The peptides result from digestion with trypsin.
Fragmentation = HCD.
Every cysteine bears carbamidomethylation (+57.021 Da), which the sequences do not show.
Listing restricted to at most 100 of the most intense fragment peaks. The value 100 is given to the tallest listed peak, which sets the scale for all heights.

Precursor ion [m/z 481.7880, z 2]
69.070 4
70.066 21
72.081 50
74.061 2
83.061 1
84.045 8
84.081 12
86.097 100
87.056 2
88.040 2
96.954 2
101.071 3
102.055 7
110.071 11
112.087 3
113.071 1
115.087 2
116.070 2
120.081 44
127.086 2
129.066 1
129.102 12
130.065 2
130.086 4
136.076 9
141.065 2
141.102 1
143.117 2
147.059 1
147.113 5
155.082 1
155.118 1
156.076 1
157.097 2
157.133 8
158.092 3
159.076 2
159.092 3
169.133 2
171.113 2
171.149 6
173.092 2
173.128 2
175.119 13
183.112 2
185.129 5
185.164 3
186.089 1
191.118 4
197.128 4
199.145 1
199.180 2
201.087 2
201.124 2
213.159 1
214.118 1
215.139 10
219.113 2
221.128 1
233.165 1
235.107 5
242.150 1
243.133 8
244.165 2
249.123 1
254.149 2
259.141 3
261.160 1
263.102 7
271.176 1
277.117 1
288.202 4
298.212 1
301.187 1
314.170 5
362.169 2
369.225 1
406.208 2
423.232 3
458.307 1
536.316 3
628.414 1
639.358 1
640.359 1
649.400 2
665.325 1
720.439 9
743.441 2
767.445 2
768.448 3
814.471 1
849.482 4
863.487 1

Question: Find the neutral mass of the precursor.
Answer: First m/z − 1.00728, then × 2: 961.561 Da.

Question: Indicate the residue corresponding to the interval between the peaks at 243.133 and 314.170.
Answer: The step is 71.037; alanine (A) has residue mass 71.037 and matches it.

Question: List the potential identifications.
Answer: IEALIFTR - very strong

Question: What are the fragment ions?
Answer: [(74.061, "immonium T"), (84.045, "immonium E-H2O"), (86.097, "immonium L/I"), (102.055, "immonium E"), (112.087, "immonium R-NH3"), (120.081, "immonium F"), (157.133, "int AL-CO"), (158.092, "y1-NH3"), (173.092, "int EA-CO"), (175.119, "y1"), (185.129, "int AL"), (201.087, "int EA"), (215.139, "a2"), (221.128, "int FT-CO"), (233.165, "int IF-CO"), (243.133, "b2"), (249.123, "int FT"), (259.141, "y2-NH3"), (261.160, "int IF"), (298.212, "int ALI"), (314.170, "b3"), (406.208, "y3-NH3"), (423.232, "y3"), (536.316, "y4"), (649.400, "y5"), (720.439, "y6"), (849.482, "y7")]

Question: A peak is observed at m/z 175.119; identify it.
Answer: The peak at m/z 175.119 is y1: the last residue (R), charge 1+.

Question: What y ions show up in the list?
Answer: y1, y3, y4, y5, y6 and y7.

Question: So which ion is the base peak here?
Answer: mz=86.097; ion=immonium L/I; description=the immonium ion of leucine or isoleucine